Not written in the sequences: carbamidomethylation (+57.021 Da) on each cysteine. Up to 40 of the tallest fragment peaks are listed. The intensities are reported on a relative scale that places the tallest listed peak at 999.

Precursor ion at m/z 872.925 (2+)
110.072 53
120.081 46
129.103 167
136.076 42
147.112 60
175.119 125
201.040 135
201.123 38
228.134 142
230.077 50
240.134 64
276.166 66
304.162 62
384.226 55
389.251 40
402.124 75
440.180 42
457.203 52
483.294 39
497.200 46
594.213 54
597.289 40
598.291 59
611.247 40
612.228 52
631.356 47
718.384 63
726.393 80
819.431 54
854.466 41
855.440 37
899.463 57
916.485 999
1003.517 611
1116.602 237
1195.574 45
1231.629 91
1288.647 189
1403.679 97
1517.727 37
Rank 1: GGLNDGDLSPTSNQLTR
Certainty: firm
Modifications: none
Calculated monoisotopic mass: 1743.8388 Da
Backbone bonds with an ion: 13 of 16
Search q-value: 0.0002
Taxon: Tenebrio molitor
Observed mass: 1743.835 Da
Order not shown by the fragments: G1-L3, N13-Q14
Assigned peaks:
110.072 53 ?
120.081 46 ?
129.103 167 ?
136.076 42 ?
147.112 60 ?
175.119 125 y1
201.040 135 ?
201.123 38 internal LS
228.134 142 b3
230.077 50 internal ND
240.134 64 ?
276.166 66 y2
304.162 62 ?
384.226 55 ?
389.251 40 y3
402.124 75 internal NDGD
440.180 42 b5-NH3
457.203 52 b5
483.294 39 ?
497.200 46 b6-NH3
594.213 54 ?
597.289 40 ?
598.291 59 ?
611.247 40 b7-H2O
612.228 52 b7-NH3
631.356 47 y5
718.384 63 y6
726.393 80 ?
819.431 54 y7
854.466 41 ?
855.440 37 ?
899.463 57 y8-NH3
916.485 999 y8
1003.517 611 y9
1116.602 237 y10
1195.574 45 ?
1231.629 91 y11
1288.647 189 y12
1403.679 97 y13
1517.727 37 y14

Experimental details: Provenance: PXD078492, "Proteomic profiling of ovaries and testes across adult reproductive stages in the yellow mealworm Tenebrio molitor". Organism of origin: Tenebrio molitor. Conditions of this sample: material: ovary; time: 1 days post-eclosion. Digestion was done with trypsin. Fragmentation: HCD; instrument: Q Exactive HF.